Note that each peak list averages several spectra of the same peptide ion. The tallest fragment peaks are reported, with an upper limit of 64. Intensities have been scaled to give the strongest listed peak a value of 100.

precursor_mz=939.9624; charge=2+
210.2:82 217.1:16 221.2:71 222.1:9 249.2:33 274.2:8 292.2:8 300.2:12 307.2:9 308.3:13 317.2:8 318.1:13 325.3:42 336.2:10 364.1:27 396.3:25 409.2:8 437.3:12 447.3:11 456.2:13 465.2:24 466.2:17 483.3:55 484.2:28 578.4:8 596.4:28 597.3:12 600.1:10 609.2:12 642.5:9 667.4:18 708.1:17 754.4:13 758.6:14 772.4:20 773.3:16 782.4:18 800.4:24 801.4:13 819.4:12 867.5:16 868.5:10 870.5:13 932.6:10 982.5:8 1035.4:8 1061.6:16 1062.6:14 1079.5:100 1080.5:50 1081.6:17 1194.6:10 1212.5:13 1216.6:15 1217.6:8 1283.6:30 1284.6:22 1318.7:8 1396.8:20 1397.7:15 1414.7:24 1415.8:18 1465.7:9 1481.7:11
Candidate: TFDTPTHPN[Deamidated]SLAL[Label:13C(6)]SADGK, 99%
Modified residues: deamidation on N9 and a heavy SILAC label on L13
Molecular formula: C75[13C]6H125N21O30
Protein match: Uncharacterized protein YncE (yncE, P76116)
Location: 309-326
Species: Escherichia coli
Order not fixed by the main ion series: T1-F2, P5-T6, S10-L11, L13-K18
Peak assignments: y11 at 1079.5 | a2 at 221.2 | y11 13C at 1080.5 | b2 at 249.2 | b12 at 1283.6 | y6 at 596.4 | b3 at 364.1 | b4 at 465.2 | b7 at 800.4 | y14 at 1414.7 | b12 13C at 1284.6 | y14-H2O at 1396.8 | a7 at 772.4 | b7-H2O at 782.4 | y7 at 667.4 | y14 13C at 1415.8 | y14 2+ at 708.1 | y9 at 867.5 | y11-H2O at 1061.6 | y12 at 1216.6 | y15 2+ at 758.6 | y11-H2O 13C at 1062.6 | b7 13C at 801.4 | b11 at 1212.5 | y6 13C at 597.3 | a4 at 437.3 | b4-H2O at 447.3 | b11-H2O at 1194.6 | y9 13C at 868.5 | a3 at 336.2 | b12 2+ at 642.5 | y10 at 982.5 | y12 13C at 1217.6 | y6-H2O at 578.4

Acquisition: Sample organism: Escherichia coli. Fragmentation = HCD. Expect fragment mass errors of up to 0.5 m/z.